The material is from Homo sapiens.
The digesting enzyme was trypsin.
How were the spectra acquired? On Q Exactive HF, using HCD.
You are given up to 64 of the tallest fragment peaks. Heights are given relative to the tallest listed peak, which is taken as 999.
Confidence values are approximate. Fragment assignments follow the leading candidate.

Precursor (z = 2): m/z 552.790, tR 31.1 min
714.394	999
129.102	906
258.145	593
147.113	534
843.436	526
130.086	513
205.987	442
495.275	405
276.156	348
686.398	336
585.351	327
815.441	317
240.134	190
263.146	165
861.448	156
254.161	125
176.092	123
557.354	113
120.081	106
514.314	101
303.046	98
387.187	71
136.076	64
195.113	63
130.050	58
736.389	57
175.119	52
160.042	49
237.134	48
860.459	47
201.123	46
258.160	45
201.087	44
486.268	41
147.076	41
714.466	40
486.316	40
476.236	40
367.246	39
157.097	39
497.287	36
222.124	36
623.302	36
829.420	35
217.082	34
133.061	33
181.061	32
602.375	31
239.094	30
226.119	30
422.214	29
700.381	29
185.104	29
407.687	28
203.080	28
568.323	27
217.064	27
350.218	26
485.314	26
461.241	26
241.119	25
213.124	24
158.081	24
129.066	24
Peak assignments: 147.113 = y1, 276.156 = y2, 476.236 = y4, 623.302 = y5, 736.389 = y6, 495.275 = y8++, 700.381 = b6, 829.420 = b7, 129.102 = y1-H2O, 130.086 = y1-NH3, 258.145 = y2-H2O, 387.187 = y3-H2O, 486.268 = y8-H2O++, 367.246 = int PRL, 461.241 = int LFAE, 514.314 = int PRLF, 585.351 = int PRLFA, 714.394 = int PRLFAE, 120.081 = F immonium
Candidate sequences:
1. DPRLFAEEK, confident
Mods: none | Formula: C49H77N13O16 | Theoretical neutral mass: 1103.5611 Da | Matched intensity: 57% | Bond coverage: 7 of 8 | Source protein: Polymeric immunoglobulin receptor (PIGR, P01833) | Neutral mass: 1103.565 Da